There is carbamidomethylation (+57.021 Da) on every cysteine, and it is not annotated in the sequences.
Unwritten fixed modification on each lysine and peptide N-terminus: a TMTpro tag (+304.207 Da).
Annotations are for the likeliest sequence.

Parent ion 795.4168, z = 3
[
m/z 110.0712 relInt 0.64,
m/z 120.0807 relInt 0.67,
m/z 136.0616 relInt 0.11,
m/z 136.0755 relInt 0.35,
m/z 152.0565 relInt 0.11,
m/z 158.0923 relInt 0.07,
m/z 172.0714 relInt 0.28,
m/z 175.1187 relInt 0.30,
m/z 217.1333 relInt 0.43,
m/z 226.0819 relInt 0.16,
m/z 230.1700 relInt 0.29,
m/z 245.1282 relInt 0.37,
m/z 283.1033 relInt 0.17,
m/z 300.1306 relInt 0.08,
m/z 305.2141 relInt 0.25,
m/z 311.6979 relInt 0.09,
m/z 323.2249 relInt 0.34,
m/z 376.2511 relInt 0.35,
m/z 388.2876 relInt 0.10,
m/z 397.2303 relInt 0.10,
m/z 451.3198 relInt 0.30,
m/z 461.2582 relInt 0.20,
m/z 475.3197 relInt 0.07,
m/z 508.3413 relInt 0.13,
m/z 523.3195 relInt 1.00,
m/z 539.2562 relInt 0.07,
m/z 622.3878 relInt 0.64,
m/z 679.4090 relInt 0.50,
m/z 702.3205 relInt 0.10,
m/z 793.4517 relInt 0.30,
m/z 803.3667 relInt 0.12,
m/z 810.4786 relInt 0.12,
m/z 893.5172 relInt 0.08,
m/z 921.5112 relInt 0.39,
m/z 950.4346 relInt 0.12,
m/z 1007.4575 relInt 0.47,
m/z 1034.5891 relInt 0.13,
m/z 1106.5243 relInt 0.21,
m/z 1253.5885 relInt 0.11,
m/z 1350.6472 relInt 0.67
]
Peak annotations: y1 +R (175.1187); y4 +YSN (539.2562); y5 +Y (702.3205); y6 +T (803.3667); y7 +F (950.4346); y8 +G (1007.4575); y9 +V (1106.5243); y10 +F (1253.5885); y11 +P (1350.6472); b1 +A (376.2511); b2 +F (523.3195); b3 +V (622.3878); b4 +G (679.4090); b5 +N (793.4517); b6 +Q (921.5112); b7 +L (1034.5891); y1-17 (158.0923); a6 (893.5172); int. GN (172.0714); int. PF-28 (217.1333); int. PF (245.1282); int. GNQ (300.1306); imm(F) (120.0807); imm(Y) (136.0755); cleaved tag (305.2141)
Assignment: AFVGNQLPFVGFTYYSNR
Posterior probability: 0.99
Chemical formula: C107[13C]7H163N25[15N]2O29; Explained intensity: 73%; Protein: Rho-associated protein kinase 1 (ROCK1, Q13464); Organism: Homo sapiens; Observed mass: 2383.229 Da; Residues whose order the peaks leave open: Y15-N17

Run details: In terms of species, the sample is from Homo sapiens. Proteins were cut into peptides with trypsin. Spectra from Orbitrap Exploris 480, fragmentation method HCD.